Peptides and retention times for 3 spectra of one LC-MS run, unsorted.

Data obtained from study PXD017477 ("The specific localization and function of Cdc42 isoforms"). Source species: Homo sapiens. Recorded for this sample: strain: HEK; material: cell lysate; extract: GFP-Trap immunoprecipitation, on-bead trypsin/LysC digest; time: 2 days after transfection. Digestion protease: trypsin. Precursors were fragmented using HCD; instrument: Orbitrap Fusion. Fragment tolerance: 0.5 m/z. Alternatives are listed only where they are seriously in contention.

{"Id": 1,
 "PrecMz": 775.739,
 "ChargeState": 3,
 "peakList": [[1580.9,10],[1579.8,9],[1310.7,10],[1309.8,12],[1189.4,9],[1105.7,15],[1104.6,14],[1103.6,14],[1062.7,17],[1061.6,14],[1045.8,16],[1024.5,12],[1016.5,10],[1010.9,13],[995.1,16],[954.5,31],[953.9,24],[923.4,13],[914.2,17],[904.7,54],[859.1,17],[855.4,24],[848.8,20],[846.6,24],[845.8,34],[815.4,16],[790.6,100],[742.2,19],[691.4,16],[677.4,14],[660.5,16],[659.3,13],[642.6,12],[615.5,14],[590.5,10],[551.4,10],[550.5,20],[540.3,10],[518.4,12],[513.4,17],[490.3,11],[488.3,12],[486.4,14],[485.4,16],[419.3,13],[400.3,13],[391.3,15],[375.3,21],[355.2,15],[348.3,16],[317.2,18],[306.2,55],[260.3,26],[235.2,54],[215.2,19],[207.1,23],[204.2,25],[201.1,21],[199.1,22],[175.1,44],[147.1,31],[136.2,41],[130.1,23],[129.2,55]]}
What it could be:
  YAALVVEPTSDGNYVTKQELK [99%]
Peak identities: 147.1 = y1, 260.3 = y2, 590.5 = y10++, 691.4 = y12++, 742.2 = y13++, 904.7 = y16++, 1010.9 = y18++, 235.2 = b2, 306.2 = b3, 419.3 = b4, 518.4 = b5, 659.3 = b13++, 129.2 = y1-H2O, 1104.6 = y9-H2O, 1105.7 = y9-NH3, 207.1 = a2, 391.3 = a4, 790.6 = y14++ or b15++, 1579.8 = y14 or b15, 136.2 = imm. Y
Recorded at 52.1 min

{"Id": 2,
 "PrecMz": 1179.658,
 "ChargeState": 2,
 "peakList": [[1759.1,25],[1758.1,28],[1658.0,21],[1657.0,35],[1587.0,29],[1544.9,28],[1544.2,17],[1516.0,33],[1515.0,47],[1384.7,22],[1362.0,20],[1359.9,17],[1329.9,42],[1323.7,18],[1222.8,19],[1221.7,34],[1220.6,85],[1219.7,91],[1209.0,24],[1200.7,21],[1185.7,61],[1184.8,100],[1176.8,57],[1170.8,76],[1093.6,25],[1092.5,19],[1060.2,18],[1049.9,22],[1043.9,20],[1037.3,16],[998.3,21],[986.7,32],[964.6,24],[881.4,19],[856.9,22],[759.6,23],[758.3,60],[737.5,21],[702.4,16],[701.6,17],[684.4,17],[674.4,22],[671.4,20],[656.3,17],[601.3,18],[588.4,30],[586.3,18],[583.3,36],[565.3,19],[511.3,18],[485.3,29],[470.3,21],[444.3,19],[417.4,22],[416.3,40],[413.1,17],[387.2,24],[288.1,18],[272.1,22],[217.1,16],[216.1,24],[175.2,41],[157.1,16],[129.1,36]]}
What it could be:
  SEVATLTAAGKEVMLVGIGDKIR [99%]
Peak identities: 175.2 = y1, 416.3 = y3, 588.4 = y5, 701.6 = y6, 1200.7 = y11, 1329.9 = y12, 1515.0 = y14, 1657.0 = y16, 1758.1 = y17, 986.7 = y19++, 217.1 = b2, 387.2 = b4, 702.4 = b7, 1658.0 = b17, 157.1 = y1-H2O, 470.3 = b5-H2O, 583.3 = b6-H2O, 684.4 = b7-H2O, 674.4 = a7, 601.3 = b6 or y11++, 758.3 = y14++ or y7, 1170.8 = precursor-H2O++, 1516.0 = y14 iso1, 1759.1 = y17 iso1
Recorded at 72.2 min

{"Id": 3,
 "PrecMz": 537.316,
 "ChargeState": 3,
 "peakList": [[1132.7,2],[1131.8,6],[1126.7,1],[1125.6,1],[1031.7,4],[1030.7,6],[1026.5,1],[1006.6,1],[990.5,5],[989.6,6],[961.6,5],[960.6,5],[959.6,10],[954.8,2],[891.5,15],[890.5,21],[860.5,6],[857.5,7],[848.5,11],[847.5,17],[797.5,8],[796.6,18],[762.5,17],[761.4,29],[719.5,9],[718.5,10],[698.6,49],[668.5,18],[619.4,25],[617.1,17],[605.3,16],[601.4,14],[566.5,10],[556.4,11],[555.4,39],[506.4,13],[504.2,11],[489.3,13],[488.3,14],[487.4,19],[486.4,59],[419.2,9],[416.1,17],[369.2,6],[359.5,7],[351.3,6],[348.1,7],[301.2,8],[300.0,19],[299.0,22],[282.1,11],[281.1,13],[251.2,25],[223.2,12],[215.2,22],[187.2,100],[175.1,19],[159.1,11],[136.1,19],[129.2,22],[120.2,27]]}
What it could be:
  TIYTTAYKLPGILR [99%]
Peak identities: 175.1 = y1, 555.4 = y5, 668.5 = y6, 796.6 = y7, 959.6 = y8, 1030.7 = y9, 1131.8 = y10, 566.5 = y10++, 617.1 = y11++, 698.6 = y12++, 215.2 = b2, 605.3 = b11++, 718.5 = b13++, 187.2 = a2, 136.1 = imm. Y, 556.4 = y5 iso1, 797.5 = y7 iso1, 960.6 = y8 iso1, 1031.7 = y9 iso1, 1132.7 = y10 iso1
Recorded at 60.9 min